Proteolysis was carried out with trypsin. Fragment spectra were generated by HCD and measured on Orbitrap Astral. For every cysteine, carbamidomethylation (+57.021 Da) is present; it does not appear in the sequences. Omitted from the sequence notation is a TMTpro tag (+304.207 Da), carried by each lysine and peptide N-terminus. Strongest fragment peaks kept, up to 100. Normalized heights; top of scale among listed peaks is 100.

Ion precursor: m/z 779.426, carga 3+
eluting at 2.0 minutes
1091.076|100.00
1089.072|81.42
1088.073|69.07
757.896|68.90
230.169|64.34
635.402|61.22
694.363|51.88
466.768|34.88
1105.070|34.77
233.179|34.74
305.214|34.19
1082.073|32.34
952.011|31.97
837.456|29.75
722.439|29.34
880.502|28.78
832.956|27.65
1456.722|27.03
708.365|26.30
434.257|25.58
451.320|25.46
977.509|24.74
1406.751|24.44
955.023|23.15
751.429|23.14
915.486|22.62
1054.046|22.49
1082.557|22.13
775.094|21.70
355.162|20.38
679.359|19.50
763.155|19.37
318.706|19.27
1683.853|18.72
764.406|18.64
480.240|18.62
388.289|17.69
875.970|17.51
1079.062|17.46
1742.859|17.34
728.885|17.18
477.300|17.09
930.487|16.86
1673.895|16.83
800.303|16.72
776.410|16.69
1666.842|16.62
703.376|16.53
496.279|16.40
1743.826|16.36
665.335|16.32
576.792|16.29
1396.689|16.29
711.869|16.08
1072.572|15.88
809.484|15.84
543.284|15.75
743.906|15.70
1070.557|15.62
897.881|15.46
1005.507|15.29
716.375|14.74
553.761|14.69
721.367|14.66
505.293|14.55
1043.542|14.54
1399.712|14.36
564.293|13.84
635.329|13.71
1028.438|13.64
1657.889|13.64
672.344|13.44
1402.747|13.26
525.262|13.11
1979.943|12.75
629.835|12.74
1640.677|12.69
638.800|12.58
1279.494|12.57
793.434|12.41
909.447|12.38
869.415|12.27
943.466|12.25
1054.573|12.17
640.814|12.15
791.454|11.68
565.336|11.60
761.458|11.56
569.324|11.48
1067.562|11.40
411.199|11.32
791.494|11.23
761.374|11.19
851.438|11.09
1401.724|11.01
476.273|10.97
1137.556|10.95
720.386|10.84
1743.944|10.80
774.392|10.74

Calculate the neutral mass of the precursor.
2335.256 Da = 3 × (m/z − 1.00728).

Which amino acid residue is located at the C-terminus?
Lysine, i.e. K.

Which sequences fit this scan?
1) EAAAERPGEAAVASSPSK (99%)

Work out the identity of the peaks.
cleaved tag at 305.214, int PGEA at 355.162, b1 at 434.257, y1 at 451.320, a2 at 477.300, b2 at 505.293, int PGEAAV at 525.262, b10-NH3^2+ at 635.329, y3 at 635.402, b11^2+ at 679.359, y12-NH3^2+ at 694.363, b12-NH3^2+ at 720.386, y4 at 722.439, b12^2+ at 728.885, b13^2+ at 764.406, b5 at 776.410, y5-H2O at 791.454, b15^2+ at 851.438, y6 at 880.502, b6-NH3 at 915.486, b17^2+ at 943.466, y17^2+ at 952.011, b15-H2O at 1683.853

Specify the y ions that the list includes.
y1, y3, y4, y6 and y17.

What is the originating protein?
Myristoylated alanine-rich C-kinase substrate (MARCKS, P29966), residues 13 to 30.

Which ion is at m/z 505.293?
That peak, m/z 505.293, is b2: the first 2 residues (EA), charge 1+.

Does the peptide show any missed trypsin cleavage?
Zero.